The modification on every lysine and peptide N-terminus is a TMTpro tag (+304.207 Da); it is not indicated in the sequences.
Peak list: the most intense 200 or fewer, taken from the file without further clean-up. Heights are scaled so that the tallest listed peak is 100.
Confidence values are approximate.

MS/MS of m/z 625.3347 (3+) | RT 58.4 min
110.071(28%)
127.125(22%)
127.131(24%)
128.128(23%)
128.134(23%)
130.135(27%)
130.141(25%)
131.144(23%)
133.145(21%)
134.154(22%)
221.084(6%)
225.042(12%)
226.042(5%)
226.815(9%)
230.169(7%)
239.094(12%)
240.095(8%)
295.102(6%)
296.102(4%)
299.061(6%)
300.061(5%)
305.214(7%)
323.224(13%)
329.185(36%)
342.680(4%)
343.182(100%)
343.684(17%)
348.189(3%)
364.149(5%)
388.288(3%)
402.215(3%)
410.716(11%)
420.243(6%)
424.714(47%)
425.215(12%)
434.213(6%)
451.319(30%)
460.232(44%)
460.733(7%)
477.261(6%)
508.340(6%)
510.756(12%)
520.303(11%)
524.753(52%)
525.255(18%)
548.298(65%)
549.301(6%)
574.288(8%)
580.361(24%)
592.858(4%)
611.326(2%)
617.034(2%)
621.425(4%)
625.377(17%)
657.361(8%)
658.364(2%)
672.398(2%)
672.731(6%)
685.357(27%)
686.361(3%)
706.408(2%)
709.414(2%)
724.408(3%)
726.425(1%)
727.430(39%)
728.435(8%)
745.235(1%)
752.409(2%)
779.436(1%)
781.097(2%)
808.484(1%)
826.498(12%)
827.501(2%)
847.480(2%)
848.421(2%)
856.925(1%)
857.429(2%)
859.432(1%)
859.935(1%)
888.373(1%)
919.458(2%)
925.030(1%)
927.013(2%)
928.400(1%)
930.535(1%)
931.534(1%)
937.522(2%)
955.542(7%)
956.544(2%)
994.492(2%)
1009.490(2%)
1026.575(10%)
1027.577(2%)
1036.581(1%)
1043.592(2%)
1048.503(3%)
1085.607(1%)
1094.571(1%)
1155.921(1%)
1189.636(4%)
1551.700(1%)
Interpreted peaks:
451.319,y(1) +K
580.361,y(2) +E
727.430,y(3) +F
826.498,y(4) +V
955.542,y(5) +E
1026.575,y(6) +A
1189.636,y(7) +Y
420.243,b(1) +D
477.261,b(2) +G
548.298,b(3) +A
685.357,b(4) +H
343.182,b(4)^2
848.421,b(5) +Y
424.714,b(5)^2
919.458,b(6) +A
460.232,b(6)^2
1048.503,b(7) +E
524.753,b(7)^2
574.288,b(8)^2 +V
709.414,y(3)-H2O
808.484,y(4)-H2O
937.522,y(5)-H2O
520.303,a(3)
657.361,a(4)
364.149,YAE internal
110.071,immonium H
305.214,cleaved tag
127.125,tag reporter
127.131,tag reporter
128.128,tag reporter
128.134,tag reporter
130.135,tag reporter
130.141,tag reporter
131.144,tag reporter
133.145,tag reporter
134.154,tag reporter
343.684,b(4)^2+i
425.215,b(5)^2+i
460.733,b(6)^2+i
525.255,b(7)^2+i
549.301,b(3)+i
658.364,a(4)+i
686.361,b(4)+i
728.435,y(3)+i
827.501,y(4)+i
956.544,y(5)+i
1027.577,y(6)+i
Putative IDs:
- DGAHYAEVFEK (prob. 0.99)
Molecular formula: C73[13C]14H130N16[15N]4O25
Precursor mass error: -2.4 ppm
Matched intensity: 77%
Bond coverage: 10 of 10
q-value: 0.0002
Protein match: Amino acid ABC transporter, periplasmic amino acid-binding (Bd2089, Q6MLC3)
Protein's organism: Bdellovibrio bacteriovorus
Measured neutral mass: 1872.982 Da
Order taken from the database: none

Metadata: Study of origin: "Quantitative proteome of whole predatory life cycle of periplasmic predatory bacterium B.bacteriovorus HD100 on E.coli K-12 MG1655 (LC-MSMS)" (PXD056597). Source species: Bdellovibrio bacteriovorus HD100. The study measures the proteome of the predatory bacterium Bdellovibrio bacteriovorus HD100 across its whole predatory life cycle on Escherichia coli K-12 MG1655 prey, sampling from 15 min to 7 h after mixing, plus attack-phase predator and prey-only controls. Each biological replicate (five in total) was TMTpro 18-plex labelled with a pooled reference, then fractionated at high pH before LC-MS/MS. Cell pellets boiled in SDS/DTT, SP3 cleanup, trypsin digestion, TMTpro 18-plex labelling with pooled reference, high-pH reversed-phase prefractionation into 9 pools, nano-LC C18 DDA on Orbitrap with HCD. The sample: strain: HD100 and K-12 MG1655; material: cell pellet; genotype: wild type; medium: Ca/HEPES buffer. Digestion of the proteins employed trypsin. The mass spectrometer was Orbitrap Fusion Lumos.